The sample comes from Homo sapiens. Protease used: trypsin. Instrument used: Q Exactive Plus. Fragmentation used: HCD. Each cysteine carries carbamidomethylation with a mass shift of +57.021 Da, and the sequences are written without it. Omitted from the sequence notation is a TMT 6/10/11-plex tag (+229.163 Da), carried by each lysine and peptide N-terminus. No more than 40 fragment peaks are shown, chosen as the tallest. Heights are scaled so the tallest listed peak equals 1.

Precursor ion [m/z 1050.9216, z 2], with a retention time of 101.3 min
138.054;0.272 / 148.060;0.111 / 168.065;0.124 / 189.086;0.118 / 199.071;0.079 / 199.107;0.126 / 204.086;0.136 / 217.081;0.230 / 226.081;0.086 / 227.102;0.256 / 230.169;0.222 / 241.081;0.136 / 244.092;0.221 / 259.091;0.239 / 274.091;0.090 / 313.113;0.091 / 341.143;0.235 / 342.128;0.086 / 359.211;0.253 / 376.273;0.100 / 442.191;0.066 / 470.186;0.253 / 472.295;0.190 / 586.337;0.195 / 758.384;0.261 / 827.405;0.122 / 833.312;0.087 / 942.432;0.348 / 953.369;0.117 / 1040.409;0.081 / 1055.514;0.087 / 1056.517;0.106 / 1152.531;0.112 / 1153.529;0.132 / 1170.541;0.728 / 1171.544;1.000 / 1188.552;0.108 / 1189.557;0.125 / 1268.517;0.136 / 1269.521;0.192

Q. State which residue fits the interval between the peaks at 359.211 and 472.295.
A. A residue mass of 113.084, that of leucine or isoleucine (L/I), matches the observed gap of 113.084.

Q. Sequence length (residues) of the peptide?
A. The peptide is 16 residues long.

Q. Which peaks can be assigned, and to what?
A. y1 = 148.06, cleaved tag = 230.17, y2-18 = 259.09, int. PEN = 341.14, int. DPE = 342.13, b1 = 359.21, int. PENE = 470.19, b2 = 472.30, b3 = 586.34, b5 = 758.38, b6-98 = 827.41, y7 = 833.31, b7-98 = 942.43, b7 = 1040.41, b8-98 = 1055.51, b8-98+i = 1056.52, b9-98 = 1170.54, b9-98+i = 1171.54, b9 = 1268.52, b9+i = 1269.52

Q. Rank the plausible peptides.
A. ELNGDS(ph)DLDPENESEE (0.99)

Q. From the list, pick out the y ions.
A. y1 and y7.

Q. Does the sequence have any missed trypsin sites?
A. Count: 0.

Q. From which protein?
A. WD repeat-containing protein 43 (WDR43, Q15061), residues 661 to 676.

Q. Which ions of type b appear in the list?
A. b1, b2, b3, b5, b7 and b9.